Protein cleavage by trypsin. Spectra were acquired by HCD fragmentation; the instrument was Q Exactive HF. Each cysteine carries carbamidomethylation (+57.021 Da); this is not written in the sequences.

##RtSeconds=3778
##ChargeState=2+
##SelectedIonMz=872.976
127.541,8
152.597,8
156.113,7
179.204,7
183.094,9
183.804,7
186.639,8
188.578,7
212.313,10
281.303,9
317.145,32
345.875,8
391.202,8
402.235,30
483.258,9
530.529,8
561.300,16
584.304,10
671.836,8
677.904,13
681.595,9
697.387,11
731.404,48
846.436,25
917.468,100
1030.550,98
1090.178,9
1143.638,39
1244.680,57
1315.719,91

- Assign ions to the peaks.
  317.15 (b4+) | 483.26 (b6-H2O+) | 561.30 (y5+) | 584.30 (b7-H2O+) | 697.39 (b8-H2O+) | 731.40 (y7+) | 846.44 (y8+) | 917.47 (y9+) | 1030.55 (y10+) | 1143.64 (y11+) | 1244.68 (y12+) | 1315.72 (y13+)

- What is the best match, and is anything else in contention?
  * STAGIATLLADGIGDTIR | 0.99

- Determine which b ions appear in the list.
  b4.

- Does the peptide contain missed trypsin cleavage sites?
  None were missed.

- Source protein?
  4-hydroxy-3-methylbut-2-en-1-yl diphosphate synthase (ferredoxin) (ispG, P73672), residues 262 to 279.

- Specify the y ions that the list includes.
  y5, y7, y8, y9, y10, y11, y12 and y13.